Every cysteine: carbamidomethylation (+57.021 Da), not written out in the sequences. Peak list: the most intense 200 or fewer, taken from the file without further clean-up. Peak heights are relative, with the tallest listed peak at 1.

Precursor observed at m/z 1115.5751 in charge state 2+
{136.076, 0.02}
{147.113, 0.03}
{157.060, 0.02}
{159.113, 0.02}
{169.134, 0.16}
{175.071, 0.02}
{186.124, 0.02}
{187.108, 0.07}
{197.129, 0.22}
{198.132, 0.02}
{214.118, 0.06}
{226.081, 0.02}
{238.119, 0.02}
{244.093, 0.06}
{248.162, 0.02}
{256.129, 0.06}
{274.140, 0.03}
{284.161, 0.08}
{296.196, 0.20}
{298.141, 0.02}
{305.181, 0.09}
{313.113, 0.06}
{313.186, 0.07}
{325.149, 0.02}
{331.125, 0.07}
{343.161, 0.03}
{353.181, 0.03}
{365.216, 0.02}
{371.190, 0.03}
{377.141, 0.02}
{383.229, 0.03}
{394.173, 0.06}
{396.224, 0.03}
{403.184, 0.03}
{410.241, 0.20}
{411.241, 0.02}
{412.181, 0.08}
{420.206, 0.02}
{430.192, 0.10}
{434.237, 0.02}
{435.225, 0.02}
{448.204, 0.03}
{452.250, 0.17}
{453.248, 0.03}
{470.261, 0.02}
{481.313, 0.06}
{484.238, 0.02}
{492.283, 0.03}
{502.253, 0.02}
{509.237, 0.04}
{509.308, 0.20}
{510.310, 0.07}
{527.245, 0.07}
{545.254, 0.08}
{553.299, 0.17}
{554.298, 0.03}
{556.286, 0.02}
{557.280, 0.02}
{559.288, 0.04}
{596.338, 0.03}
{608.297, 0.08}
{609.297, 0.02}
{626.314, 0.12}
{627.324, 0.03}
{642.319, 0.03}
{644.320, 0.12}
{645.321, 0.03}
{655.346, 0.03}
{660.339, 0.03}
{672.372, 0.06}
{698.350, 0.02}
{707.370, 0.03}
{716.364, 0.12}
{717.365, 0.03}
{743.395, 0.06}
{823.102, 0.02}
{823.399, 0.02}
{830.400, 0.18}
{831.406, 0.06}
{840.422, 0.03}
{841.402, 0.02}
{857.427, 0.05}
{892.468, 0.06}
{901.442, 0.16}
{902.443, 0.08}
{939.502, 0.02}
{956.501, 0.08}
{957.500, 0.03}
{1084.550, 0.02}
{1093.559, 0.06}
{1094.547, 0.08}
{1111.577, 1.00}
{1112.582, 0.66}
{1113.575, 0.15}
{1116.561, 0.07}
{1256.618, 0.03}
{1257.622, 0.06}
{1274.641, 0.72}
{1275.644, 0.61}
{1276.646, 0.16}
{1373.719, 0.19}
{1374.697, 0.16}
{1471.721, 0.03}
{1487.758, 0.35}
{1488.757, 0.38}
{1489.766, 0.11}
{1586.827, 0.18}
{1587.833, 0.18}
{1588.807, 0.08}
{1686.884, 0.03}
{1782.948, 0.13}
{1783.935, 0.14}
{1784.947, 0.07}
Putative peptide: VSSSSPVVNVYPLANYTFGTK, probability 99%
Monoisotopic mass: 2229.1317 Da
Precursor mass error: +1.7 ppm
Cleavages seen: 17 of 20
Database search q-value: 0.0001
Measured neutral mass: 2229.136 Da
Order not shown by the fragments: V1-S2, P12-L13
Annotation: 1111.577 y10, 1274.641 y11, 1112.582 y10 M+1, 1275.644 y11 M+1, 1488.757 y13 M+1, 1487.758 y13, 197.129 int PV, 509.308 int PVVNV, 410.241 int PVVN, 296.196 int PVV, 1373.719 y12, 1586.827 y14, 830.400 y7, 1587.833 y14 M+1, 553.299 y5, 452.250 y4, 169.134 int PV-CO, 1276.646 y11 M+2, 901.442 y8, 1782.948 y16, 644.320 b7, 626.314 b7-H2O, 716.364 y6, 1489.766 y13 M+2, 430.192 b5-H2O, 305.181 y3, 284.161 int SPV, 902.443 y8 M+1, 1094.547 y10-NH3, 545.254 b6, 956.501 b10, 527.245 b6-H2O, 187.108 b2, 510.310 int PVVNV M+1, 313.186 int VVN, 1093.559 y10-H2O, 214.118 int VN, 672.372 int PVVNVY, 256.129 b3-H2O, 831.406 y7 M+1, 1257.622 y11-NH3, 743.395 b8, 857.427 b9, 559.288 int PLANY, 660.339 int PLANYT, 383.229 int SPVV, 343.161 b4-H2O, 274.140 b3, 1256.618 y11-H2O, 554.298 y5 M+1, 717.365 y6 M+1, 396.224 int PLAN, 840.422 b9-NH3, 645.321 b7 M+1, 957.500 b10 M+1, 147.113 y1, 371.190 int SSPV, 448.204 b5, 411.241 int PVVN M+1, 435.225 y4-NH3, 420.206 a5, 136.076 immonium Y, 698.350 y6-H2O, 434.237 y4-H2O, 159.113 a2, 198.132 int PV M+1, 157.060 int SS-H2O, 556.286 y10^2+, 248.162 y2, 175.071 int SS, 186.124 int VN-CO

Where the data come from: The protease here was trypsin. The spectra were recorded on Q Exactive.